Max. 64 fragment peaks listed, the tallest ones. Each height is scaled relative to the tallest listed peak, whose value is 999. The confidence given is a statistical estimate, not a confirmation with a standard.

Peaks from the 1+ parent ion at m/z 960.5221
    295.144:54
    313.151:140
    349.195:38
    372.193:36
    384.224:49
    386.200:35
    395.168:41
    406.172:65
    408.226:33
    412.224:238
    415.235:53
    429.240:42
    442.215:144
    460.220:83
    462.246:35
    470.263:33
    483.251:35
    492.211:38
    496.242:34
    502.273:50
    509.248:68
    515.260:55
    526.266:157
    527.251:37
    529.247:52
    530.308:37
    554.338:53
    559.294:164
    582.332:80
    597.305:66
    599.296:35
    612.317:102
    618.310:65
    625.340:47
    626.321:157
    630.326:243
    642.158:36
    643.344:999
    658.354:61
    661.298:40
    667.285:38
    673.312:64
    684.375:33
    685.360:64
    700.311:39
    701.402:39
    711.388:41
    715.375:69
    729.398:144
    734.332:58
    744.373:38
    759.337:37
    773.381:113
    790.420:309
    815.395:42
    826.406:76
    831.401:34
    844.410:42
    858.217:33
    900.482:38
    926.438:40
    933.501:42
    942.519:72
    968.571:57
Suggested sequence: AVFPSQVNV
Match probability: 99%
Elemental formula: C44H69N11O13 | Precursor error: +7.5 ppm | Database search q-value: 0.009 | Taxon: Homo sapiens | Order taken from the database: A1-V2, N8-V9
Fragment ions: internal PSQ-H2O 295.144; internal PSQ 313.151; internal PSQV 412.224; b4 415.235; internal FPSQ 460.220; b5 502.273; internal PSQVN 526.266; b6-H2O 612.317; y6-H2O 625.340; y6-NH3 626.321; b6 630.326; y6 643.344; a7 701.402; b7-H2O 711.388; b7 729.398; y7-NH3 773.381; y7 790.420; b8-NH3 826.406; prec-H2O 942.519

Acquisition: Material from Homo sapiens was analysed. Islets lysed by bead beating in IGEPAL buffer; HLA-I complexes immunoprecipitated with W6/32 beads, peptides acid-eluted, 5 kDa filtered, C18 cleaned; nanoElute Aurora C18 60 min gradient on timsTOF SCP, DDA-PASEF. Recorded for this sample: material: pancreatic islets; clinical group: non-diabetic donor; treatment: none (untreated); extract: HLA class I-bound peptides (W6/32 immunoprecipitation). No protease was added before measurement. Instrument used: timsTOF SCP.